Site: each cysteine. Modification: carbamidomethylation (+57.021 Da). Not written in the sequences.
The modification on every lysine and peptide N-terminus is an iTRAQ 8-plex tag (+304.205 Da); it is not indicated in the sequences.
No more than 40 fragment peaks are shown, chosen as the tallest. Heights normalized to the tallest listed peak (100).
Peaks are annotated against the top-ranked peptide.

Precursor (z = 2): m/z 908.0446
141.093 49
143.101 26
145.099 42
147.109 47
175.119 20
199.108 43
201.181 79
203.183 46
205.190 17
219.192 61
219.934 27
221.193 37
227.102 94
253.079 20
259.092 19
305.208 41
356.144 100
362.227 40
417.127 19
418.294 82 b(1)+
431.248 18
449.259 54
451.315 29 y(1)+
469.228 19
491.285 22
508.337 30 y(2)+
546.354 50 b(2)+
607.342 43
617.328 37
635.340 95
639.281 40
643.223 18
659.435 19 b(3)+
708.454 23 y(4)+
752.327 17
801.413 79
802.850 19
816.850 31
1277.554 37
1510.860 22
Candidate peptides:
#1 LQIGEYVSLGK | good
Modified residues: only the fixed ones | Precursor error: -0.9 ppm | Matched intensity: 14% | Bond coverage: 6 of 10 | Protein match: long-chain-fatty-acid--CoA ligase (C7M84_021341, A0A3R7PWQ1) | Position in protein: 524-534

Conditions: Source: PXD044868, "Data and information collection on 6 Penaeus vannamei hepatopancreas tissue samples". This one is from Penaeus vannamei. Proteolysis: trypsin. Instrument for these spectra: Q Exactive HF.